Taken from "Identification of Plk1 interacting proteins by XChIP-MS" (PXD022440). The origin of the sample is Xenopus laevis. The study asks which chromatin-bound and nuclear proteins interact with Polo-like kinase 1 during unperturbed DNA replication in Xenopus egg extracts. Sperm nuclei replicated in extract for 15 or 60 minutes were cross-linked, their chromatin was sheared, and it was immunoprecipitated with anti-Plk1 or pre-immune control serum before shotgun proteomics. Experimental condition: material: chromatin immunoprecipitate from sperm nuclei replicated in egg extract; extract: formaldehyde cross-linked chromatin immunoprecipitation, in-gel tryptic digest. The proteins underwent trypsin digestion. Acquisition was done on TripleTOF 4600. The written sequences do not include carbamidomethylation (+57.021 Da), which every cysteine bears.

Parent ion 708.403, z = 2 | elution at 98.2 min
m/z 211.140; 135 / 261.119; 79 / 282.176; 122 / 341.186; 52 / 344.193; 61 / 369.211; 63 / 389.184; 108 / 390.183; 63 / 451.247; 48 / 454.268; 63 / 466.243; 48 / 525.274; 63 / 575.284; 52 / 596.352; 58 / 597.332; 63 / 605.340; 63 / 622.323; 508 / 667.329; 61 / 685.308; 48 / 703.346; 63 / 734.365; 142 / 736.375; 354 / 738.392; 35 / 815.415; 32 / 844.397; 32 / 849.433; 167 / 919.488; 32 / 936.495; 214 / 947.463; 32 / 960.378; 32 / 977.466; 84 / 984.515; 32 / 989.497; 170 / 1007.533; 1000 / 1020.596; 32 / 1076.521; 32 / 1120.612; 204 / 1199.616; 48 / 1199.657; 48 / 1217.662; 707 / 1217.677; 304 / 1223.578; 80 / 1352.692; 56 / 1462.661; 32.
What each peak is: 525.274 = y(4) | 622.323 = y(5) +P | 736.375 = y(6) +N | 849.433 = y(7) +L | 936.495 = y(8) +S | 1007.533 = y(9) +A | 1120.612 = y(10) +I | 1217.662 = y(11) +P | 344.193 = y(3)-H2O | 989.497 = y(9)-H2O | 1199.657 = y(11)-H2O | 389.184 = int PYQ | 596.352 = int PIASLN
Putative peptide: VVPIASLNPYQSK
Confidence: 99%
Modifications: none
Formula: C65H106N16O19
Matched intensity: 64%
Neutral mass: 1414.791 Da